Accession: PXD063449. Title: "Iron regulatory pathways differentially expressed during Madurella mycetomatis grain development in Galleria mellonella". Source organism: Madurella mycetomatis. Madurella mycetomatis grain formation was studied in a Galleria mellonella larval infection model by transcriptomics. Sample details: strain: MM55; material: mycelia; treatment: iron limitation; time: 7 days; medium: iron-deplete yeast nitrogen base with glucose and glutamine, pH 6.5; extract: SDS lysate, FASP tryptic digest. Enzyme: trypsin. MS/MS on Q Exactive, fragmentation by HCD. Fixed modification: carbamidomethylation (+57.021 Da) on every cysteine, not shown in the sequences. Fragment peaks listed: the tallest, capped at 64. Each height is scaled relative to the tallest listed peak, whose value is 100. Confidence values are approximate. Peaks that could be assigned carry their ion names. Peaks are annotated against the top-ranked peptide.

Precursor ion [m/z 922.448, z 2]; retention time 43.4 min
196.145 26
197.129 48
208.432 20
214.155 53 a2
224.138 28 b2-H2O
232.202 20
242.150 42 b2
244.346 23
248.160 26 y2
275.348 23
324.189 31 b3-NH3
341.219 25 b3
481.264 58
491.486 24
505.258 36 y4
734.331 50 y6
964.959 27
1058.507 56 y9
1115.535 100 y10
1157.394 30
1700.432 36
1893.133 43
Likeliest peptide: QLVDCIGPNLNDEQTK
Chance of being right: 0.90
Mods: only the fixed ones
Elemental formula: C76H126N22O29S
Theoretical neutral mass: 1842.8782 Da
Share of listed intensity explained: 54%
Cleavages seen: 7 of 15
Organism: Madurella mycetomatis